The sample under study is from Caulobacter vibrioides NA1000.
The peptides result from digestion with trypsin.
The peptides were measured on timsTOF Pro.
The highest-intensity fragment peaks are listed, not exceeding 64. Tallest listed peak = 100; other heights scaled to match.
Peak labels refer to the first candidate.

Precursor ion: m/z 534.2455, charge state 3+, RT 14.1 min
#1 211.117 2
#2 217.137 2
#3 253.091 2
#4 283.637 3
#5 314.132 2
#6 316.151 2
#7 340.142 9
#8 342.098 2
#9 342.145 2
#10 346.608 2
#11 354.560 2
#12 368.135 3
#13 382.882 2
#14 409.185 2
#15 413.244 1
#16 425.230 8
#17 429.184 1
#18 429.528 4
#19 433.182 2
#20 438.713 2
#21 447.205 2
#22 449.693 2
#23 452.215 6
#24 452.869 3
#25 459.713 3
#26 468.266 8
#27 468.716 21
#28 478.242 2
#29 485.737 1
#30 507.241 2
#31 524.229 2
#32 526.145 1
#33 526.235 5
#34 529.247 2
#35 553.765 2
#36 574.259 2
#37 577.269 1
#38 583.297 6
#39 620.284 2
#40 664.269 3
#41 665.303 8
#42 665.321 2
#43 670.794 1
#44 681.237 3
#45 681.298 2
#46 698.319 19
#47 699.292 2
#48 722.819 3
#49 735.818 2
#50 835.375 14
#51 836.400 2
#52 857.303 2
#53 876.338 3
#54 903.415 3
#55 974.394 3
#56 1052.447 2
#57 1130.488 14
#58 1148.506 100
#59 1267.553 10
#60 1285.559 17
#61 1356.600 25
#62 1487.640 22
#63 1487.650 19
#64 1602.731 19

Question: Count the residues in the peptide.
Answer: Its length is 14 residues.

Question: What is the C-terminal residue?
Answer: R, that is, arginine.

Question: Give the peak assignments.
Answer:
y4	468.266
y5	583.297
y6	698.319
y7	835.375
y8^2	468.716
y9^2	526.235
y10	1148.506
y11	1285.559
y12	1356.600
y12^3	452.869
y13	1487.640
b6	665.303
b8	903.415
b8^2	452.215
b12^2	664.269
y5-NH3^2	283.637
y6-NH3	681.298
y7-H2O^2	409.185
y8-H2O^2	459.713
y10-H2O	1130.488
y11-H2O	1267.553
y13-NH3^2	735.818
a2	217.137
int HD	253.091
int PDT	314.132
int MAH	340.142

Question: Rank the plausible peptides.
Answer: IMAHPDTHDDGHVR
Probability: 99%